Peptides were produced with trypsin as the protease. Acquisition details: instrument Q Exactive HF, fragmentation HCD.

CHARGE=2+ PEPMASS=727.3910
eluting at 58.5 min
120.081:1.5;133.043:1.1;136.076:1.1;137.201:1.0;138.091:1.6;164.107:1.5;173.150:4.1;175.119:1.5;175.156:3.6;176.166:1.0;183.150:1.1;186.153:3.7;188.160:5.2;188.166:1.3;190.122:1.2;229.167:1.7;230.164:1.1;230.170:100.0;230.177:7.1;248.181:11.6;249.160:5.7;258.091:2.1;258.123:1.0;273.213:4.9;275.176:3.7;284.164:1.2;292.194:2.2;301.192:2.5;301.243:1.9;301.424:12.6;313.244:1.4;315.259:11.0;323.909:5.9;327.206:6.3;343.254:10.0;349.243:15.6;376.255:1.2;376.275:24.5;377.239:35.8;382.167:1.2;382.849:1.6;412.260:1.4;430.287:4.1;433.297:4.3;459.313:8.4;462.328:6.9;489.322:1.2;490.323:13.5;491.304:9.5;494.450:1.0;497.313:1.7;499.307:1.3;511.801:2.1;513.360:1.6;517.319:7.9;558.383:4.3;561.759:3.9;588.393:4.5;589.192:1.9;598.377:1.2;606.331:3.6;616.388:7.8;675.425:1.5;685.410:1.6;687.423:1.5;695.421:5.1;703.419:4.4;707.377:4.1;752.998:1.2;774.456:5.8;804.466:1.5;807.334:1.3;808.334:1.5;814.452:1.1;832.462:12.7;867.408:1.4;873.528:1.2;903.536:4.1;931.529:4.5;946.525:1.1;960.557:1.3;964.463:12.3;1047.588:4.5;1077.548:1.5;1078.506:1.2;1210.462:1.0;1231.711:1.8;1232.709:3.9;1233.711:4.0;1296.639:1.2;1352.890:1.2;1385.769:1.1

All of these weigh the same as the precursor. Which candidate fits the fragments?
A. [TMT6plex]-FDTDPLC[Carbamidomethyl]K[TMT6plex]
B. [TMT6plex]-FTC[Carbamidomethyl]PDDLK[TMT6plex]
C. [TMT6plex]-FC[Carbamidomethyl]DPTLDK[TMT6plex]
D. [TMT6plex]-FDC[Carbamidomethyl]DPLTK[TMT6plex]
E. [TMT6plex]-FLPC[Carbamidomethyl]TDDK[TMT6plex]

E.

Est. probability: 99%
Identified fragments: 120.08: imm. F, 133.04: imm. C(cam), 230.17: cleaved tag, 349.24: a1, 376.28: y1, 377.24: b1, 462.33: a2, 490.32: b2, 491.30: y2, 589.19: PC[Carbamidomethyl]TDD internal, 606.33: y3, 707.38: y4, 867.41: y5, 964.46: y6, 1077.55: y7, 1078.51: b7